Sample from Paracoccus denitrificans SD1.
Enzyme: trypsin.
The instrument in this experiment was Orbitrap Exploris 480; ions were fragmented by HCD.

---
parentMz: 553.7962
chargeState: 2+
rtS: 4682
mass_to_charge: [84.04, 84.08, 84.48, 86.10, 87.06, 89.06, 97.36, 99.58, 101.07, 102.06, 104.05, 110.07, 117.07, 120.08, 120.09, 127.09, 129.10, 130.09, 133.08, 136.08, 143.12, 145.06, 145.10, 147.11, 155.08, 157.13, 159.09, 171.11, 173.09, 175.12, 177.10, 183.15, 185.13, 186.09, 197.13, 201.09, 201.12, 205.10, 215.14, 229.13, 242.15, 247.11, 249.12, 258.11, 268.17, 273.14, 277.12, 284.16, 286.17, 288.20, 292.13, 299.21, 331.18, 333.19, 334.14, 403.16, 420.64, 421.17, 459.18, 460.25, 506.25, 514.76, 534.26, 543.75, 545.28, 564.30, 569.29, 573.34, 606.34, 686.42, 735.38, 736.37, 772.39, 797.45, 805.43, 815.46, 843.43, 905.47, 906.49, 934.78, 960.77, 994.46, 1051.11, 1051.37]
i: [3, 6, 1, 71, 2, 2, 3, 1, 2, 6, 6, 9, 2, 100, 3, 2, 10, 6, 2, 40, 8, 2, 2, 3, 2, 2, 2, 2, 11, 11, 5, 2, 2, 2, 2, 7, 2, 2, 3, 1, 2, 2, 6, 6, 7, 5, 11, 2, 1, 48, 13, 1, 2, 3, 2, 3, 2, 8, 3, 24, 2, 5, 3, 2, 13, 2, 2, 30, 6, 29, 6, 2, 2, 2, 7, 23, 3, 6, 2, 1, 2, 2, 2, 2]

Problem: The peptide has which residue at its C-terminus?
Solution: Residue: arginine (R).

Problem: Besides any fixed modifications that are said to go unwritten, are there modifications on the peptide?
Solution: No modifications to list.

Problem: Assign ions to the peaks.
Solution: 84.04 [imm E-H2O], 86.10 [imm L/I], 102.06 [imm E], 117.07 [a2], 120.08 [imm F], 143.12 [int LG-CO], 145.06 [b2], 171.11 [int LG], 175.12 [y1], 177.10 [int GF-CO], 205.10 [int GF], 249.12 [int FE-CO], 277.12 [int FE], 288.20 [y2], 292.13 [b3], 334.14 [int GFE], 403.16 [b4-H2O], 421.17 [b4], 460.25 [y4], 534.26 [b5], 545.28 [p-NH3++], 573.34 [y5], 686.42 [y6], 797.45 [y7-H2O], 815.46 [y7]

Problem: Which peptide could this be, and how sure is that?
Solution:
  SGFELLGDLR (99%)

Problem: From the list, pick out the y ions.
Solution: y1, y2, y4, y5, y6 and y7.